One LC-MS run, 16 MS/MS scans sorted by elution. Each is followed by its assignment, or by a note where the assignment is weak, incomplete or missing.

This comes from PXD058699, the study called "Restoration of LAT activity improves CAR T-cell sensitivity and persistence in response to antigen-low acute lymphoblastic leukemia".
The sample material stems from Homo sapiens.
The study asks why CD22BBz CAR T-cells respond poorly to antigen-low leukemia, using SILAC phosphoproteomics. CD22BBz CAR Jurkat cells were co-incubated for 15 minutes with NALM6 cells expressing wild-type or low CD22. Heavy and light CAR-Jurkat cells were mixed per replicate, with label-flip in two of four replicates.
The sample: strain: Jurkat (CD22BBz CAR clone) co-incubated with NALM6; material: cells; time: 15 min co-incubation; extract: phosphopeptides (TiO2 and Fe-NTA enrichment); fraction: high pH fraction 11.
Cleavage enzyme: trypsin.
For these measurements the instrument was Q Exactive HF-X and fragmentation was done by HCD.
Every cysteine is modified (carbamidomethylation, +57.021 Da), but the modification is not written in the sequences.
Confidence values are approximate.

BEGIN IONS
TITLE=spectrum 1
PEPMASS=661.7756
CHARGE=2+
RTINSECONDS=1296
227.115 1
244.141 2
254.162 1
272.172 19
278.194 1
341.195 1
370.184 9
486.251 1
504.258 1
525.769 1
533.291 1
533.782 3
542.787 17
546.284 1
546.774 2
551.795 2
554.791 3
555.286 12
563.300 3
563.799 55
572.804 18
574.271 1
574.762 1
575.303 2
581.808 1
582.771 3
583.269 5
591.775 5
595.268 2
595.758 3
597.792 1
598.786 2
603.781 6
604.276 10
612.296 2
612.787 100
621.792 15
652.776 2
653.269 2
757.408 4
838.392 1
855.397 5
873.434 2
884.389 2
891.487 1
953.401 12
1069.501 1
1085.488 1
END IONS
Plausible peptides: {"SRGS(+79.97)PRYS(+79.97)PR": 0.95}
Monoisotopic mass: 1321.5330 Da
Species: Homo sapiens
What each peak is: 272.172 [y2+], 855.397 [y6+], 244.141 [b2+], 884.389 [b7+], 254.162 [y2-H2O+], 341.195 [y3-H3PO4+], 504.258 [y4-H3PO4+], 757.408 [y6-H3PO4+], 227.115 [b2-NH3+], 370.184 [b4-H3PO4+], 953.401 [b8-H3PO4+], 612.787 [precursor-H3PO4++], 652.776 [precursor-H2O++], 653.269 [precursor-NH3++]

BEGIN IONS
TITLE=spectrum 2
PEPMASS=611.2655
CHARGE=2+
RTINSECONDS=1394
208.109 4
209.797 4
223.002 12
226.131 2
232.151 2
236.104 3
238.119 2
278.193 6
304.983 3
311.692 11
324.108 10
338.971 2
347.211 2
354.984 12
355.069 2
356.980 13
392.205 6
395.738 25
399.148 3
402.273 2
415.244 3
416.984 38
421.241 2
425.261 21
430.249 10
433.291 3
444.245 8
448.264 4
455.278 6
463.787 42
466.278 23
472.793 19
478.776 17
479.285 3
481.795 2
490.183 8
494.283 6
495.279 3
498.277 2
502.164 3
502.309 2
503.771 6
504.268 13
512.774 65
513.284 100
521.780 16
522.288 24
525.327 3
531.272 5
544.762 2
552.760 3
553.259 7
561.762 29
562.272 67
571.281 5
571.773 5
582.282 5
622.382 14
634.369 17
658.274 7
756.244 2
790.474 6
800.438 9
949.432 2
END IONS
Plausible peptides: {"RS(+79.97)PS(+79.97)PAPPPR": 0.90}
Monoisotopic mass: 1220.5104 Da
Species: Homo sapiens
What each peak is: 466.278 [y4+], 634.369 [y6+], 324.108 [b2+], 756.244 [b6+], 448.264 [y4-H2O+], 800.438 [y8-H3PO4+], 226.131 [b2-H3PO4+], 490.183 [b4-H3PO4+], 658.274 [b6-H3PO4+], 949.432 [b9-H3PO4+], 562.272 [precursor-H3PO4++]

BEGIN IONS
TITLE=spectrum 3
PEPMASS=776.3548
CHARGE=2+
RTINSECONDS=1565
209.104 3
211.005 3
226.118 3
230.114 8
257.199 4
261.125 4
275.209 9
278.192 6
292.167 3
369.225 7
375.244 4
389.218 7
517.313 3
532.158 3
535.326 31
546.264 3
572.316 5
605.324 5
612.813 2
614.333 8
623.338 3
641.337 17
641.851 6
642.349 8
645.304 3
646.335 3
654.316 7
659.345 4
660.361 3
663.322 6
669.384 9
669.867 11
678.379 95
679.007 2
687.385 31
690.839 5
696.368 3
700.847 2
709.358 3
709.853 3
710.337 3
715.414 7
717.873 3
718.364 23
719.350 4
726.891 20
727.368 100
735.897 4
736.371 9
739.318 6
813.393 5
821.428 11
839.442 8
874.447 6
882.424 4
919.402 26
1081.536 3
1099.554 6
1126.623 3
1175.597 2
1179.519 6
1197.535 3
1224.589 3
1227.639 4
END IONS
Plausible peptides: {"TQSVRS(+79.97)PT(+79.97)PYKK": 0.90, "TQSRVS(+79.97)PT(+79.97)PYKK": 0.05}
Two adjacent residues could be the other way round.
Monoisotopic mass: 1550.6895 Da
Species: Homo sapiens
What each peak is (best match): 275.209 [y2+], 535.326 [y4+], 813.393 [y6+], 230.114 [b2+], 572.316 [b5+], 739.318 [b6+], 257.199 [y2-H2O+], 517.313 [y4-H2O+], 715.414 [y6-H3PO4+], 612.813 [y10-H3PO4++], 641.337 [b6-H3PO4+], 919.402 [b8-H3PO4+], 1179.519 [b10-H3PO4+], 654.316 [b11-H3PO4++], 727.368 [precursor-H3PO4++], 389.218 [int PYK]

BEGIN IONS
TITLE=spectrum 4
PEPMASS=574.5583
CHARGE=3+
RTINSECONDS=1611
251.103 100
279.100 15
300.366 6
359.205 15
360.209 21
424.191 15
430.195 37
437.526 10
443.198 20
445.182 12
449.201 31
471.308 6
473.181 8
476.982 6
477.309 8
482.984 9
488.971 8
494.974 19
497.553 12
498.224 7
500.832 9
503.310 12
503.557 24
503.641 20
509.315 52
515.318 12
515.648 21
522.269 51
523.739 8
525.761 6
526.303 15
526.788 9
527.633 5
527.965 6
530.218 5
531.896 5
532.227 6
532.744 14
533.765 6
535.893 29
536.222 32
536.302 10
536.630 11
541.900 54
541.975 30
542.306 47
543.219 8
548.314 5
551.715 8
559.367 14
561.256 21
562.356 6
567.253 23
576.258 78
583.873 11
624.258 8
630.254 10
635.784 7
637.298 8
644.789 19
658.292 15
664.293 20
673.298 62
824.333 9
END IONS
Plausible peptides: {"DYGHSS(+79.97)SRDDYPSR": 0.65, "DYGHSSS(+79.97)RDDYPSR": 0.25, "DYGHS(+79.97)SSRDDYPSR": 0.10}
The doubt is over which residue is modified.
What each peak is (best match): 359.205 [y3+], 522.269 [y4+], 637.298 [y5+], 279.100 [b2+], 473.181 [b4+], 532.744 [y9-H3PO4++], 576.258 [y10-H3PO4++], 644.789 [y11-H3PO4++], 673.298 [y12-H3PO4++], 551.715 [b10-H3PO4++], 251.103 [a2+], 445.182 [a4+], 541.900 [precursor-H3PO4+++]

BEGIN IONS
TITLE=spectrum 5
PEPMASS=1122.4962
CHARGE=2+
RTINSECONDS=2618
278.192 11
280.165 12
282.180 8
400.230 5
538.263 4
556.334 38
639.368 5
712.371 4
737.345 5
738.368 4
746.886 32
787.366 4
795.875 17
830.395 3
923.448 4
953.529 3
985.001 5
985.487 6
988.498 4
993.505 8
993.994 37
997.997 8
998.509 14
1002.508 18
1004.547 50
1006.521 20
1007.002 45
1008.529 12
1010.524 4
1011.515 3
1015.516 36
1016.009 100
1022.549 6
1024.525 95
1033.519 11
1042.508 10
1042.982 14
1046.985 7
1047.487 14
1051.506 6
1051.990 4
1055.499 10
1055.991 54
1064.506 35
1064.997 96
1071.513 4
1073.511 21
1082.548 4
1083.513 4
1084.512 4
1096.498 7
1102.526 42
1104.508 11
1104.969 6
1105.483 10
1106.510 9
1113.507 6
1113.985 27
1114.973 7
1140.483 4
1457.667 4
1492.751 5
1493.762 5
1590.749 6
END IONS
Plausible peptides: {"QGSITS(+79.97)PQANEQSVT(+79.97)PQRR": 0.60, "QGS(+79.97)ITSPQANEQSVT(+79.97)PQRR": 0.25}
The doubt is over which residue is modified.
Species: Homo sapiens
What each peak is (best match): 556.334 [y4+], 737.345 [y5+], 923.448 [y7+], 1051.506 [y8+], 1590.749 [y13+], 795.875 [y13++], 639.368 [y5-H3PO4+], 953.529 [y8-H3PO4+], 746.886 [y13-H3PO4++], 787.366 [y13-NH3++], 1073.511 [precursor-H3PO4++], 1113.985 [precursor-NH3++]

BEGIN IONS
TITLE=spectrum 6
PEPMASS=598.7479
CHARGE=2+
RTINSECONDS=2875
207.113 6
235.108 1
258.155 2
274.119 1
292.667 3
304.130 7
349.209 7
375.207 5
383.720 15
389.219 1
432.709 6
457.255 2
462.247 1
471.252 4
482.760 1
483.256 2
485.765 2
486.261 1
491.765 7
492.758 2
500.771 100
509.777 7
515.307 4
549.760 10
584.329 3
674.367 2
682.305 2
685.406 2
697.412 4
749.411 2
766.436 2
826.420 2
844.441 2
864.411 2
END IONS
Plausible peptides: {"SFS(+79.97)IS(+79.97)PSRR": 0.98}
Monoisotopic mass: 1195.4788 Da
Species: Homo sapiens
What each peak is: 515.307 [y4+], 258.155 [y4++], 682.305 [y5+], 235.108 [b2+], 584.329 [y5-H3PO4+], 292.667 [y5-H3PO4++], 697.412 [y6-H3PO4+], 349.209 [y6-H3PO4++], 864.411 [y7-H3PO4+], 432.709 [y7-H3PO4++], 304.130 [b3-H3PO4+], 207.113 [a2+], 549.760 [precursor-H3PO4++]

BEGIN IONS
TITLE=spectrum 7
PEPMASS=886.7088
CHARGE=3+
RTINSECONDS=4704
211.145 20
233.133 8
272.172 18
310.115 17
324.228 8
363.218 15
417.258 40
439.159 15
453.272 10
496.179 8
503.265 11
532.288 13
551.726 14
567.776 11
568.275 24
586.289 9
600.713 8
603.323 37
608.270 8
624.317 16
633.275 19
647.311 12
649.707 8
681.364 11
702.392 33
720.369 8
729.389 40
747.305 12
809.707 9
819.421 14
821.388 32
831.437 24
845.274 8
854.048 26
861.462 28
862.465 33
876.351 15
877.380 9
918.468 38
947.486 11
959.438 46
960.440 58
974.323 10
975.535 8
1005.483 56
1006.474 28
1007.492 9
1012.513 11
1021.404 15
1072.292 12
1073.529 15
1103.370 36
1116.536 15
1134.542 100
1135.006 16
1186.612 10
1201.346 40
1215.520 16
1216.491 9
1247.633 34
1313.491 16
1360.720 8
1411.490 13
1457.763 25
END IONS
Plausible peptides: {"GHDEGS(+79.97)S(+79.97)LEEPLIESSEVADNRK": 0.99}
Monoisotopic mass: 2657.0895 Da
Species: Homo sapiens
What each peak is: 417.258 [y3+], 532.288 [y4+], 603.323 [y5+], 702.392 [y6+], 831.437 [y7+], 918.468 [y8+], 1134.542 [y10+], 567.776 [y10++], 1247.633 [y11+], 624.317 [y11++], 1360.720 [y12+], 1457.763 [y13+], 729.389 [y13++], 310.115 [b3+], 439.159 [b4+], 496.179 [b5+], 1072.292 [b9+], 1201.346 [b10+], 649.707 [b11++], 1411.490 [b12+], 586.289 [y5-NH3+], 1116.536 [y10-H2O+], 720.369 [y13-H2O++], 845.274 [b8-H3PO4+], 974.323 [b9-H3PO4+], 1103.370 [b10-H3PO4+], 600.713 [b11-H3PO4++], 1313.491 [b12-H3PO4+], 854.048 [precursor-H3PO4+++], 211.145 [int PL], 324.228 [int PLI], 453.272 [int EPLI]

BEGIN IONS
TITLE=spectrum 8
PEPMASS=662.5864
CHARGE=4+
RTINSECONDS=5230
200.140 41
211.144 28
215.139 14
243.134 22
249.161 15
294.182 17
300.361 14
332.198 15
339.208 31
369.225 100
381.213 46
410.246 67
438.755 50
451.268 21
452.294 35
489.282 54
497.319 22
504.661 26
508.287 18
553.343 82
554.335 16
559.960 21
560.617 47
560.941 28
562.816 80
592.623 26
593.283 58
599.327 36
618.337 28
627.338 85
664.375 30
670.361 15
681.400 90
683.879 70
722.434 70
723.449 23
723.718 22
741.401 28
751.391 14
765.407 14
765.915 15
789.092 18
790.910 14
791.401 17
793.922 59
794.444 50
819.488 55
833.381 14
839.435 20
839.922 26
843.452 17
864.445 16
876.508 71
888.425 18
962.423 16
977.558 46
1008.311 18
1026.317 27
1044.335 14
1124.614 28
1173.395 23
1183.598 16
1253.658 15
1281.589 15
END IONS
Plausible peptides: {"S(+79.97)PLTPEKEVGYLEFTGPPQKPPR": 0.70, "SPLT(+79.97)PEKEVGYLEFTGPPQKPPR": 0.25}
The doubt is over which residue is modified.
Species: Homo sapiens
What each peak is (best match): 369.225 [y3+], 497.319 [y4+], 249.161 [y4++], 722.434 [y6+], 819.488 [y7+], 410.246 [y7++], 876.508 [y8+], 438.755 [y8++], 977.558 [y9+], 489.282 [y9++], 1124.614 [y10+], 562.816 [y10++], 1253.658 [y11+], 627.338 [y11++], 683.879 [y12++], 765.407 [y13++], 793.922 [y14++], 843.452 [y15++], 723.718 [y19+++], 833.381 [b7+], 962.423 [b8+], 1281.589 [b11+], 618.337 [y11-H2O++], 381.213 [b4-H3PO4+], 864.445 [b8-H3PO4+], 1183.598 [b11-H3PO4+], 211.144 [int PL], 215.139 [int LT], 243.134 [int LE], 451.268 [int PPQK], 765.915 [y13++ iso1]

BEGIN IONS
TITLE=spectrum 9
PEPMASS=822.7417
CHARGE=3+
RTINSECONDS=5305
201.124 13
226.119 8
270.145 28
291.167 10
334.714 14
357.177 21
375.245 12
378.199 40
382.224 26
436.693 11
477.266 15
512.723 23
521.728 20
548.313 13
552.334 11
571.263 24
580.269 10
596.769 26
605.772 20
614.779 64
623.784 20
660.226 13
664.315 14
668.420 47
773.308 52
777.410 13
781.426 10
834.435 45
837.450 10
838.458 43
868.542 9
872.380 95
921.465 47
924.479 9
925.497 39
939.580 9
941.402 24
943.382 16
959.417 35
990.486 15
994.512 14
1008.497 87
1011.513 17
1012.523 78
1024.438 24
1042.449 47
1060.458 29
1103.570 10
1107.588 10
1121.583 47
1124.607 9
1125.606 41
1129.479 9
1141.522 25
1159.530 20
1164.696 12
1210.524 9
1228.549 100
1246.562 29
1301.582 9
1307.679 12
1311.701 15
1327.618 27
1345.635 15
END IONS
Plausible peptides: {"YEHDDIVSTVSVLSSGTQAVSGSK": 0.99}
Monoisotopic mass: 2465.1922 Da
Species: Homo sapiens
What each peak is: 291.167 [y3+], 378.199 [y4+], 477.266 [y5+], 548.313 [y6+], 777.410 [y8+], 834.435 [y9+], 921.465 [y10+], 1008.497 [y11+], 1121.583 [y12+], 1307.679 [y14+], 660.226 [b5+], 773.308 [b6+], 872.380 [b7+], 436.693 [b7++], 959.417 [b8+], 1060.458 [b9+], 1159.530 [b10+], 580.269 [b10++], 1246.562 [b11+], 623.784 [b11++], 1345.635 [b12+], 990.486 [y11-H2O+], 1103.570 [y12-H2O+], 838.458 [y18-H2O++], 941.402 [b8-H2O+], 1042.449 [b9-H2O+], 521.728 [b9-H2O++], 1141.522 [b10-H2O+], 571.263 [b10-H2O++], 1228.549 [b11-H2O+], 614.779 [b11-H2O++], 1327.618 [b12-H2O+], 664.315 [b12-H2O++], 201.124 [int TV]

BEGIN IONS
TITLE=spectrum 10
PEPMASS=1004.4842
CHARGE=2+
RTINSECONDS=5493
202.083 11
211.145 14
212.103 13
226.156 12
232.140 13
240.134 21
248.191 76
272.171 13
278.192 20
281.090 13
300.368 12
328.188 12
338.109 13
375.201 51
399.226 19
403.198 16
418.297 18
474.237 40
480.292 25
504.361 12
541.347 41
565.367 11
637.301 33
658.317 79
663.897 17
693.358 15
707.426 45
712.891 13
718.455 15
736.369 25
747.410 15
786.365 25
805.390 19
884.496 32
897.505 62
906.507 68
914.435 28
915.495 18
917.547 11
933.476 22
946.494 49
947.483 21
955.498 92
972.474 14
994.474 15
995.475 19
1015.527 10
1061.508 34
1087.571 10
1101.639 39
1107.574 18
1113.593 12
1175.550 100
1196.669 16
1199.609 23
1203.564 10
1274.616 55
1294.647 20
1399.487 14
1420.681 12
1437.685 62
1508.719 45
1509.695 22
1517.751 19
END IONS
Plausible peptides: {"DLSTS(+79.97)PKPSPIPS(+79.97)PVLGR": 0.55, "DLS(+79.97)TSPKPSPIPS(+79.97)PVLGR": 0.25, "DLST(+79.97)SPKPSPIPS(+79.97)PVLGR": 0.10}
The doubt is over which residue is modified.
Species: Homo sapiens
What each peak is (best match): 232.140 [y2+], 541.347 [y5+], 805.390 [y7+], 1015.527 [y9+], 1199.609 [y11+], 712.891 [y13++], 1203.564 [b11+], 707.426 [y7-H3PO4+], 917.547 [y9-H3PO4+], 1101.639 [y11-H3PO4+], 663.897 [y13-H3PO4++], 747.410 [y14-H3PO4++], 955.498 [precursor-H3PO4++], 995.475 [precursor-H2O++]

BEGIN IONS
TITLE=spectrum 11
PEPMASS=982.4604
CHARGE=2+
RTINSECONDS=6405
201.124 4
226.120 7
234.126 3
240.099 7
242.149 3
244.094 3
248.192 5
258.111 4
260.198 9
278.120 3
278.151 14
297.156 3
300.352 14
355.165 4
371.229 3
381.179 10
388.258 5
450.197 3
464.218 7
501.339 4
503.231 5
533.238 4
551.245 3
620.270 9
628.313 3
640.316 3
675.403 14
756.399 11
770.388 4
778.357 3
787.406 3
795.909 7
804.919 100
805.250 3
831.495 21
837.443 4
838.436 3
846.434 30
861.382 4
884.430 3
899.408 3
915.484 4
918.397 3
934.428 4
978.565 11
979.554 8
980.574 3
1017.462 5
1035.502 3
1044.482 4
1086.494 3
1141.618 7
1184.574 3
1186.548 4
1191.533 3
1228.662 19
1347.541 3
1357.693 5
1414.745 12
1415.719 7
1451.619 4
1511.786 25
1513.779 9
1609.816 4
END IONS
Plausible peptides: {"SST(+79.97)PPGESYFGVSSLQLK": 0.80, "S(+79.97)STPPGESYFGVSSLQLK": 0.10, "SS(+79.97)TPPGESYFGVSSLQLK": 0.10}
The doubt is over which residue is modified.
Species: Homo sapiens
What each peak is (best match): 260.198 [y2+], 388.258 [y3+], 501.339 [y4+], 675.403 [y6+], 831.495 [y8+], 978.565 [y9+], 1141.618 [y10+], 1228.662 [y11+], 1357.693 [y12+], 1414.745 [y13+], 1511.786 [y14+], 756.399 [y14++], 804.919 [y15++], 371.229 [y3-NH3+], 795.909 [y15-H2O++], 846.434 [y16-H3PO4++], 258.111 [b3-H3PO4+], 355.165 [b4-H3PO4+], 1191.533 [b12-H3PO4+], 201.124 [int SL], 242.149 [int LQ], 381.179 [int PPGE]

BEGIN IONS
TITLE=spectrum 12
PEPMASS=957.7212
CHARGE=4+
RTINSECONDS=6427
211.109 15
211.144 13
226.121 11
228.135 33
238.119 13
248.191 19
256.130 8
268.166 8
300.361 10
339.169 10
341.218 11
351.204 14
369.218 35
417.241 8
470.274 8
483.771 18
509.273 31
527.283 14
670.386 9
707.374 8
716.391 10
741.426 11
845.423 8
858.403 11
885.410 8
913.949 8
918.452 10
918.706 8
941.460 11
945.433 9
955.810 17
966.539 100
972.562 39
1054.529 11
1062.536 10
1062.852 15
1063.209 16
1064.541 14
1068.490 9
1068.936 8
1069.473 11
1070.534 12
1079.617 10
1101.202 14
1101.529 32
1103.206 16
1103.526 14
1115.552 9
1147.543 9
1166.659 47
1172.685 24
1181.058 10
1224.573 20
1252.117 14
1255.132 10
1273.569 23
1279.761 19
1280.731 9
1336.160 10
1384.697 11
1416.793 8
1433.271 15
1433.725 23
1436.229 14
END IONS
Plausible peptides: {"GTPLGTPATS(+79.97)PPPAPLCHSDDYVHISLPQATVTPPR": 0.75, "GTPLGTPAT(+79.97)SPPPAPLCHSDDYVHISLPQATVTPPR": 0.10, "another sequence or form": 0.15}
The doubt is over which residue is modified.
Species: Homo sapiens
What each peak is (best match): 470.274 [y4+], 670.386 [y6+], 741.426 [y7+], 966.539 [y9+], 483.771 [y9++], 1079.617 [y10+], 1166.659 [y11+], 1279.761 [y12+], 1416.793 [y13+], 1252.117 [y22++], 1336.160 [y24++], 1384.697 [y25++], 955.810 [y26+++], 1101.202 [y30+++], 256.130 [b3+], 369.218 [b4+], 527.283 [b6+], 238.119 [b3-H2O+], 351.204 [b4-H2O+], 509.273 [b6-H2O+], 228.135 [a3+], 341.218 [a4+], 211.144 [int PL], 226.121 [int PQ], 268.166 [int PLG], 1101.529 [y30+++ iso1]

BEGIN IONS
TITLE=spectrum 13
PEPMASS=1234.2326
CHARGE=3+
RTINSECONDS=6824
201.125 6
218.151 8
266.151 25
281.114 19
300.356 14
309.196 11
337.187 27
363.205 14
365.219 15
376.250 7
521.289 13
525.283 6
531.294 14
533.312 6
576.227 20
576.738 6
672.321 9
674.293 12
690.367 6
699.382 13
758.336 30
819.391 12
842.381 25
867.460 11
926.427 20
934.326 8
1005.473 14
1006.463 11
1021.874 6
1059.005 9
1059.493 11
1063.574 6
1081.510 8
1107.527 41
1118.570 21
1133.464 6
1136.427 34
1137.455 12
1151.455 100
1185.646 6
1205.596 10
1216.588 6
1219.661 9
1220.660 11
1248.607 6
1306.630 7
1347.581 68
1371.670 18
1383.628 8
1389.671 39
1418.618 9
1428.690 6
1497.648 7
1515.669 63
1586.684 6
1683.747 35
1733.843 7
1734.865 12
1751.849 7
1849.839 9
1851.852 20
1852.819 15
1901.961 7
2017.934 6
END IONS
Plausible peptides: {"KAEDLDFWLSTT(+79.97)PPPAPAPAPAPVPSTDECEDAK": 0.85, "another sequence or form": 0.15}
Monoisotopic mass: 3699.6692 Da
Species: Homo sapiens
What each peak is: 218.151 [y2+], 1151.455 [y10+], 576.227 [y10++], 1347.581 [y12+], 674.293 [y12++], 1418.618 [y13+], 1515.669 [y14+], 758.336 [y14++], 1586.684 [y15+], 1683.747 [y16+], 842.381 [y16++], 1851.852 [y18+], 926.427 [y18++], 1059.005 [y21++], 1107.527 [y22++], 672.321 [b6+], 819.391 [b7+], 1005.473 [b8+], 1118.570 [b9+], 1205.596 [b10+], 1306.630 [b11+], 1849.839 [b16+], 2017.934 [b18+], 201.125 [y2-NH3+], 1497.648 [y14-H2O+], 1389.671 [b12-H3PO4+], 1751.849 [b16-H3PO4+], 266.151 [int PPA], 337.187 [int PAPA], 363.205 [int PPPA], 365.219 [int PAPV], 531.294 [int PPPAPA], 533.312 [int PAPAPV]

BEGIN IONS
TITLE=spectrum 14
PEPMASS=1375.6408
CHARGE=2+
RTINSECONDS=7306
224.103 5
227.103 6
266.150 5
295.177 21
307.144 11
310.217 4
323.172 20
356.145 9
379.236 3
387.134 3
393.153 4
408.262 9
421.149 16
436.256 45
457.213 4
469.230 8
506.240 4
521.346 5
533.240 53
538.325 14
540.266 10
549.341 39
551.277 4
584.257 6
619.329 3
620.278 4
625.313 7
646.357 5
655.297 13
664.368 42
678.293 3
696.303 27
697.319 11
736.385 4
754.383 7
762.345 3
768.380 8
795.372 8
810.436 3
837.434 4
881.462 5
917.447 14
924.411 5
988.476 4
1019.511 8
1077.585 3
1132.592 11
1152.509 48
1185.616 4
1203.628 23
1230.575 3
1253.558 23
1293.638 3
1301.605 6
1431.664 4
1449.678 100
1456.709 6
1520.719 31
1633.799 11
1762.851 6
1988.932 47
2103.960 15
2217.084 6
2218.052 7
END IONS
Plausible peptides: {"GS(+79.97)PVLLDPEELAPVTPMEVYPECK": 0.99}
Monoisotopic mass: 2749.2632 Da
Species: Homo sapiens
What each peak is: 307.144 [y2+], 533.240 [y4+], 696.303 [y5+], 795.372 [y6+], 924.411 [y7+], 1152.509 [y9+], 1253.558 [y10+], 1449.678 [y12+], 1520.719 [y13+], 1633.799 [y14+], 1762.851 [y15+], 1988.932 [y17+], 2103.960 [y18+], 421.149 [b4+], 762.345 [b7+], 1230.575 [b11+], 1301.605 [b12+], 2218.052 [b20+], 678.293 [y5-H2O+], 1431.664 [y12-H2O+], 224.103 [b3-H3PO4+], 323.172 [b4-H3PO4+], 436.256 [b5-H3PO4+], 549.341 [b6-H3PO4+], 664.368 [b7-H3PO4+], 1019.511 [b10-H3PO4+], 1132.592 [b11-H3PO4+], 1203.628 [b12-H3PO4+], 393.153 [a4+], 227.103 [int PE], 356.145 [int PEE], 387.134 [int PEC], 457.213 [int PMEV], 469.230 [int PEEL], 538.325 [int PVLLD], 540.266 [int PEELA], 620.278 [int PMEVY]

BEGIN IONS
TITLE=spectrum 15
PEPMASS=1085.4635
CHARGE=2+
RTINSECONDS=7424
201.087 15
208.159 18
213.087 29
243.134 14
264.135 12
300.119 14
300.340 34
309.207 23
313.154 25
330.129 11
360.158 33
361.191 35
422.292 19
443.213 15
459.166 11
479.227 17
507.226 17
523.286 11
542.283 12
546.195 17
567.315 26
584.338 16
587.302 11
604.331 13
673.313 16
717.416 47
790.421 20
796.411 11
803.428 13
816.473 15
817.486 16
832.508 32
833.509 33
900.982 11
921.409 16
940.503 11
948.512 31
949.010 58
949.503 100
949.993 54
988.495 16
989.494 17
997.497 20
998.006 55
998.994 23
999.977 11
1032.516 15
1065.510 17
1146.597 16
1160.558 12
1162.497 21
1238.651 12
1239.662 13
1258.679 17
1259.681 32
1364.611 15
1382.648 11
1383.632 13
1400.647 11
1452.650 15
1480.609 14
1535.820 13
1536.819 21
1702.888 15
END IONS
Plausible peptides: {"KDILNPDS(+79.97)SMETSPDFFF": 0.20, "KDILNPDSS(+79.97)METSPDFFF": 0.20, "KDILNPDSSMETS(+79.97)PDFFF": 0.15, "KDILNPDSSMET(+79.97)SPDFFF": 0.05, "another sequence or form": 0.40}
The doubt is over which residue is modified.
What each peak is (best match): 313.154 [y2+], 584.338 [b5+], 796.411 [b7+], 567.315 [b5-NH3+], 1400.647 [b13-H3PO4+], 1480.609 [b13-H2O+]

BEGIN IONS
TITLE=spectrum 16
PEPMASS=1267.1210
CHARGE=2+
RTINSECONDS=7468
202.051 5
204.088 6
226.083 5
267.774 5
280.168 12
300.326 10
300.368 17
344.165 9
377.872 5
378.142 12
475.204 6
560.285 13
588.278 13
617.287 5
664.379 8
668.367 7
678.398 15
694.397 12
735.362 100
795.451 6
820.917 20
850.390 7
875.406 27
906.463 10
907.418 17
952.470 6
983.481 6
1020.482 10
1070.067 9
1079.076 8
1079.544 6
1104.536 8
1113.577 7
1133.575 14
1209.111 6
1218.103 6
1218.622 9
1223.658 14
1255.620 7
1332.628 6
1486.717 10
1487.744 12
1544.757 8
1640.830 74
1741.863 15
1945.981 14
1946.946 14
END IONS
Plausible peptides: {"IPS(+79.97)PIGFTPGPQQLLGDPFQGMR": 0.90}
Monoisotopic mass: 2532.2236 Da
Species: Homo sapiens
What each peak is: 735.362 [y6+], 850.390 [y7+], 907.418 [y8+], 1020.482 [y9+], 1133.575 [y10+], 1640.830 [y15+], 820.917 [y15++], 1741.863 [y16+], 1945.981 [y18+], 378.142 [b3+], 475.204 [b4+], 588.278 [b5+], 280.168 [b3-H3PO4+], 694.397 [b7-H3PO4+], 795.451 [b8-H3PO4+], 875.406 [b8-H2O+], 560.285 [a5+]